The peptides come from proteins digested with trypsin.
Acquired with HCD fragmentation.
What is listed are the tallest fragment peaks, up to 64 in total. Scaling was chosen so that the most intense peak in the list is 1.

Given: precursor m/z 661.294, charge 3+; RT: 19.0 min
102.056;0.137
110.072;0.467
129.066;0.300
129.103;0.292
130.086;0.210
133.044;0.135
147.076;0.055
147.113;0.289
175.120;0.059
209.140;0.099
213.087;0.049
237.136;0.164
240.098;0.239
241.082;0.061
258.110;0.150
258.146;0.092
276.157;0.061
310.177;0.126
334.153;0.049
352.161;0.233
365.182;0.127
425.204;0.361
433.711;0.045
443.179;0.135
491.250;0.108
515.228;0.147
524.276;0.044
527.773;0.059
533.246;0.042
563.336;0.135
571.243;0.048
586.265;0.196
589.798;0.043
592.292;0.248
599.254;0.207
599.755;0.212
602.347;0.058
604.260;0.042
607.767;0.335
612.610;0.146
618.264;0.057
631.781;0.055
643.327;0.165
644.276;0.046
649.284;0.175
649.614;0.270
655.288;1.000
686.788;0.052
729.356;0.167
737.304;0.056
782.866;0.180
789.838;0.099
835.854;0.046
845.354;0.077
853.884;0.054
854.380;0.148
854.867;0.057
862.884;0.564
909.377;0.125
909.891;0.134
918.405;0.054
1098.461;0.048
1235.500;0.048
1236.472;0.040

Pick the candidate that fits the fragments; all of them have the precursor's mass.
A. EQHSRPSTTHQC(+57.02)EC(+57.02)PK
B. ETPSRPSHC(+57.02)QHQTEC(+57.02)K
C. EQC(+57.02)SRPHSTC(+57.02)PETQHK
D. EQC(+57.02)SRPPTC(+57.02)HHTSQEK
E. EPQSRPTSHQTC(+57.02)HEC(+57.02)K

EQC(+57.02)SRPPTC(+57.02)HHTSQEK, candidate D. How many b and y ions does each candidate match? 5 for A, 1 for B, 4 for C, 11 for D and 2 for E.

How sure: near certain, 99%
Annotation:
ion	m/z
p-18^3+	655.288
y14^2+	862.884
imm(H)	110.072
y7-17^2+	425.204
y1-18	129.103
y1	147.113
y5	592.292
b2-18	240.098
y1-17	130.086
y13^2+	782.866
y6	729.356
b2	258.110
y14-17^2+	854.380
a1	102.056
imm(C(cam))	133.044
y6^2+	365.182
b15-18^2+	909.377
y4	491.250
b13^2+	789.838
y2-18	258.146
b14-17^2+	845.354
y2	276.157
b2-17	241.082
b10-18^2+	618.264
b12-18^2+	737.304
y14-18^2+	853.884
y15-17^2+	918.405
b11-18^2+	686.788
b10-18	1235.500
b9-18	1098.461
y7^2+	433.711
y10-17^2+	604.260
b10-17	1236.472